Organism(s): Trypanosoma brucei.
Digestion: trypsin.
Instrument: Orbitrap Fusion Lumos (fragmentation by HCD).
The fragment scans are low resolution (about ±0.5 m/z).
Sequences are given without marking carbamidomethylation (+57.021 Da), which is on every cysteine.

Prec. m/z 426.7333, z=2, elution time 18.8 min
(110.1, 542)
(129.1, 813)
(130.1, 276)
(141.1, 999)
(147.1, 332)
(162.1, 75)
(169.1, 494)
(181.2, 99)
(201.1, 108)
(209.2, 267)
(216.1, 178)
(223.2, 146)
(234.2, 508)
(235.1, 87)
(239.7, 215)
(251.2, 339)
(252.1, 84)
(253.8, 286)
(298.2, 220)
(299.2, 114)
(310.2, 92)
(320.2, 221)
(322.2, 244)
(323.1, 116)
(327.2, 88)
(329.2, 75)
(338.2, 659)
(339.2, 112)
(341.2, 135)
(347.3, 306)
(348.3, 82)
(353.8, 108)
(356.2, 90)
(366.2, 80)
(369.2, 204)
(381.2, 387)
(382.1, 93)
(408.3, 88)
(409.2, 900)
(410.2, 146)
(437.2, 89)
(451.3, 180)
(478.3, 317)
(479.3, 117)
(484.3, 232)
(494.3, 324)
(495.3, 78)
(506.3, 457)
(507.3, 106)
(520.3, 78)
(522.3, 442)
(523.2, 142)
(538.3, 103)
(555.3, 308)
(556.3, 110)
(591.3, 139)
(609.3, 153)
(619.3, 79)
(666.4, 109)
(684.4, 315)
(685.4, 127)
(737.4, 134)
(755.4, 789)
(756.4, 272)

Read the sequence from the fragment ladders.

Charge 2+ and m/z 426.7333 put the neutral mass of the precursor at 851.452 Da.

The y series is read from the C-terminus and starts from water plus a proton (19.018):
y1 147.1: +128.1 = K/Q
y2 234.2: +87.1 = S
y3 347.3: +113.1 = L/I
y4 484.3: +137.0 = H
y5 555.3: +71.0 = A
y6 684.4: +129.1 = E
y7 755.4: +71.0 = A
The last y ion falls 97.1 short of MH+, which corresponds to P

Beginning at a proton (1.007), read the b ions from the N-terminus:
b2 169.1: +168.1 = a gap that could be A + P
b3 298.2: +129.1 = E
b4 369.2: +71.0 = A
b5 506.3: +137.1 = H
b6 619.3: +113.0 = L/I
The whole peptide (MH+ - H2O) lies 215.1 above the last b ion, matching a gap that could be K/Q + S, or N + T

The peptide PAEAHLSK is the match, with a theoretical mass of 851.450 Da. The steps do not tell L from I or K from Q, so the letters chosen there are not shown by the ladders.

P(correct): 0.99
Fragment assignments:
m/z 141.1: a2
m/z 129.1: y1-H2O
m/z 755.4: y7
m/z 110.1: imm. H
m/z 234.2: y2
m/z 169.1: b2
m/z 506.3: b5
m/z 147.1: y1
m/z 684.4: y6
m/z 555.3: y5
m/z 347.3: y3
m/z 756.4: y7 M+1
m/z 484.3: y4
m/z 298.2: b3
m/z 369.2: b4
m/z 216.1: y2-H2O
m/z 591.3: a6
m/z 737.4: y7-H2O
m/z 685.4: y6 M+1
m/z 556.3: y5 M+1
m/z 666.4: y6-H2O
m/z 507.3: b5 M+1
m/z 538.3: y5-NH3
m/z 619.3: b6
m/z 329.2: y3-H2O